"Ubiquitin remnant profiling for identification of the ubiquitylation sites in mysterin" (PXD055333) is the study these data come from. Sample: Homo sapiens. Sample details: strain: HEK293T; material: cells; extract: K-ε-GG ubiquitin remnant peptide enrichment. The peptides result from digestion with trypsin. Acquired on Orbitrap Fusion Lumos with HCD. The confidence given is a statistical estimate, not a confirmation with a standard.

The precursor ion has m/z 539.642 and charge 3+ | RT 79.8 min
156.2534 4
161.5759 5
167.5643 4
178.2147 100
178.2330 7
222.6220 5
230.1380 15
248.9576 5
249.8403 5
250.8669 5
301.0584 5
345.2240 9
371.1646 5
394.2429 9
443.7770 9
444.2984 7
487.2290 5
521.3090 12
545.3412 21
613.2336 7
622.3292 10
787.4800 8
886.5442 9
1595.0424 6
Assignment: QLFDQVVK[GG]TVGLR
Reliability: 0.90
Alternatives: nothing close
Modified residues: a diglycine remnant of ubiquitin on K8
Elemental formula: C72H121N21O21
Cleavages seen: 4 of 12
Residues the ladder does not order: Q1-V6, T9-V10, G11-R13
What each peak is:
m/z 345.2240: y3
m/z 394.2429: y6^2+
m/z 443.7770: y7^2+
m/z 545.3412: y5
m/z 787.4800: y6
m/z 886.5442: y7